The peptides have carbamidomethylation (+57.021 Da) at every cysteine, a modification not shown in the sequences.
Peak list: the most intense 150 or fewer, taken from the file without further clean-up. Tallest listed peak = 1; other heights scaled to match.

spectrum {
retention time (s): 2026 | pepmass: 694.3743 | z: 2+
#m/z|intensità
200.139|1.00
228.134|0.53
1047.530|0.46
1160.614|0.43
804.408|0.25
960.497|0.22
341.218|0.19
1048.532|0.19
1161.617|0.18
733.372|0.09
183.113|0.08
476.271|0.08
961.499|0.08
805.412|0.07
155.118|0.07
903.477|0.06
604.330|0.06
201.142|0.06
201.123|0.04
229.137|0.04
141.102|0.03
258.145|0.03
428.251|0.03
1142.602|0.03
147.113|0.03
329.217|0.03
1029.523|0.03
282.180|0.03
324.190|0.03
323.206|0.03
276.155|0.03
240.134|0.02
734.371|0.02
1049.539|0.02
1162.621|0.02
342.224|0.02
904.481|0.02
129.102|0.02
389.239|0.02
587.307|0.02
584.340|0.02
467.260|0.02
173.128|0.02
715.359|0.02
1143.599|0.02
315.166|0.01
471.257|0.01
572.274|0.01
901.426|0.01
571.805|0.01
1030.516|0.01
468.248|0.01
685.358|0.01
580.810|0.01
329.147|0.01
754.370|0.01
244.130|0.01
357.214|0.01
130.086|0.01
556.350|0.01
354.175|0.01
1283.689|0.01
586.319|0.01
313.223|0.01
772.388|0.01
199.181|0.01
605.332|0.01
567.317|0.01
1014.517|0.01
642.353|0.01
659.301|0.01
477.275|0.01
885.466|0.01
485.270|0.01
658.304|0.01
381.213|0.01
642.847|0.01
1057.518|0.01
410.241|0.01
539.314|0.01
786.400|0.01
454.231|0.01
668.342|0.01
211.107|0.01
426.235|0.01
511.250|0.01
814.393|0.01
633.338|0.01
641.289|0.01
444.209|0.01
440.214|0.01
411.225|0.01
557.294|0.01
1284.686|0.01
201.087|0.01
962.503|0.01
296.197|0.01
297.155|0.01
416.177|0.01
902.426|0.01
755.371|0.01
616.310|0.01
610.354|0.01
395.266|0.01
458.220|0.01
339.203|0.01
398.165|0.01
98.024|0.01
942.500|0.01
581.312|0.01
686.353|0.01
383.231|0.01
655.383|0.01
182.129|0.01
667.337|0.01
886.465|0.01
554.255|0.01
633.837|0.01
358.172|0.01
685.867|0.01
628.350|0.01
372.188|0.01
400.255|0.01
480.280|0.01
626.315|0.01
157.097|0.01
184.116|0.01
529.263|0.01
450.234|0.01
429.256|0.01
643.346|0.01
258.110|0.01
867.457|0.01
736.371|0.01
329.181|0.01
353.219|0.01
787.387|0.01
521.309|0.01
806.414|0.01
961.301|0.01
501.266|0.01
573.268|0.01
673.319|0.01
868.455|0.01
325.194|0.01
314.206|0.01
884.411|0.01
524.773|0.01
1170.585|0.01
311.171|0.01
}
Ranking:
* NILSGVAEQSLEK (prob. 99%)
Modifications: none | Elemental formula: C59H102N16O22 | Monoisotopic mass: 1386.7355 Da | Error: -1.0 ppm | Share of listed intensity explained: 89% | Bond coverage: 11 of 12 | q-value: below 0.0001 | From protein: Neuropeptide (NEZAVI_LOCUS15768, A0A9P0MZJ6) | Residues: 99-111 | Residues the ladder does not order: N1-I2
Annotated peaks: 129.102 (y1-18) | 130.086 (y1-17) | 147.113 (y1) | 157.097 (internal GV) | 173.128 (internal LS-28) | 183.113 (internal LS-18) | 184.116 (internal LS-18 isotope) | 200.139 (a2) | 201.087 (internal AE) | 201.123 (internal LS) | 201.142 (a2 isotope) | 211.107 (b2-17) | 228.134 (b2) | 229.137 (b2 isotope) | 244.130 (internal SGV) | 258.110 (internal EQ) | 258.145 (y2-18) | 276.155 (y2) | 296.197 (internal ILS-18) | 311.171 (internal QSL-18) | 313.223 (a3) | 314.206 (internal ILS) | 315.166 (internal SGVA) | 323.206 (b3-18) | 324.190 (b3-17) | 325.194 (b3-17 isotope) | 329.147 (internal AEQ) | 329.181 (internal QSL) | 341.218 (b3) | 342.224 (b3 isotope) | 357.214 (internal LSGV) | 389.239 (y3) | 400.255 (a4) | 410.241 (b4-18) | 411.225 (b4-17) | 416.177 (internal AEQS) | 428.251 (b4) | 429.256 (b4 isotope) | 458.220 (internal EQSL) | 467.260 (b5-18) | 468.248 (b5-17) | 476.271 (y4) | 477.275 (y4 isotope) | 485.270 (b5) | 567.317 (b6-17) | 571.805 (y11-18^2) | 580.810 (y11^2) | 581.312 (y11^2 isotope) | 584.340 (b6) | 586.319 (y5-18) | 587.307 (y5-17) | 604.330 (y5) | 605.332 (y5 isotope) | 628.350 (y12-18^2) | 655.383 (b7) | 715.359 (y6-18) | 733.372 (y6) | 734.371 (y6 isotope) | 786.400 (y7-18) | 787.387 (y7-17) | 804.408 (y7) | 805.412 (y7 isotope) | 806.414 (y7 2nd isotope) | 885.466 (y8-18) | 886.465 (y8-18 isotope) | 903.477 (y8) | 904.481 (y8 isotope) | 960.497 (y9) | 961.499 (y9 isotope) | 962.503 (y9 2nd isotope) | 1029.523 (y10-18) | 1047.530 (y10) | 1048.532 (y10 isotope) | 1049.539 (y10 2nd isotope) | 1142.602 (y11-18) | 1143.599 (y11-18 isotope) | 1160.614 (y11) | 1161.617 (y11 isotope) | 1162.621 (y11 2nd isotope)

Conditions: Sample source (organism): Nezara viridula. The protease used was trypsin. Instrument: Q Exactive Plus.